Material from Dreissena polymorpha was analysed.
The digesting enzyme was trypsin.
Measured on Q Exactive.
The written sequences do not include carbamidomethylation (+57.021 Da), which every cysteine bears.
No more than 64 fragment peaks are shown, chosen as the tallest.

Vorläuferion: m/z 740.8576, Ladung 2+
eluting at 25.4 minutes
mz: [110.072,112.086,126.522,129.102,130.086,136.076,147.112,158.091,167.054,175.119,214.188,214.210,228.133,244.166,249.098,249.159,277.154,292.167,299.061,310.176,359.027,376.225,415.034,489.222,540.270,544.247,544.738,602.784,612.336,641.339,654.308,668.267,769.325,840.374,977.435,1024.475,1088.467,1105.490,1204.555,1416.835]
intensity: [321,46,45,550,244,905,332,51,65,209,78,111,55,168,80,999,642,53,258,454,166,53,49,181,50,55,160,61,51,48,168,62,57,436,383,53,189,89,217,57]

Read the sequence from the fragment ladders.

The precursor's neutral mass is 1479.701 Da, given m/z 740.8576 and charge 2+.

y ladder as read from the C-terminus, with water plus a proton (19.018) as the base:
y1 147.112: +128.094 = K
y2 310.176: +163.064 = Y
y4 540.270: +230.094 = a gap that fits E + T, or M + V (order open)
y5 654.308: +114.038 = N
y6 769.325: +115.017 = D
y7 840.374: +71.049 = A
y8 977.435: +137.061 = H
y9 1105.490: +128.055 = Q
y10 1204.555: +99.065 = V
Remainder from the last y ion to MH+: 276.15 = a gap that fits L/I + Y (order open)

The b-ion series, read from the N-terminus, with a start of 1.007 (one proton):
b2 277.154: +276.147 = a gap that fits L/I + Y (order open)
b3 376.225: +99.071 = V
b5 641.339: +265.114 = a gap that fits H + Q (order open)

The steps fix <276.147>VQHADN<230.094>YK, where a mass stands for residues that they leave open.

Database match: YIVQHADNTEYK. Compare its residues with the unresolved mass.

276.147 = YI (calculated 276.147)
230.094 = TE (calculated 230.090)
Peptide mass: 1479.699 Da (calculated).

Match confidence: almost certain
Annotation:
249.159 a2
136.076 Y immonium
277.154 b2
129.102 y1-H2O
310.176 y2
840.374 y7
977.435 y8
147.112 y1
110.072 H immonium
130.086 y1-NH3
1204.555 y10
1088.467 y9-NH3
489.222 y8^2
654.308 y5
544.738 y9-NH3^2
1105.490 y9
602.784 y10^2
769.325 y6
544.247 y9-H2O^2
228.133 int VQ
1024.475 b9-H2O
292.167 y2-H2O
376.225 b3
540.270 y4
641.339 b5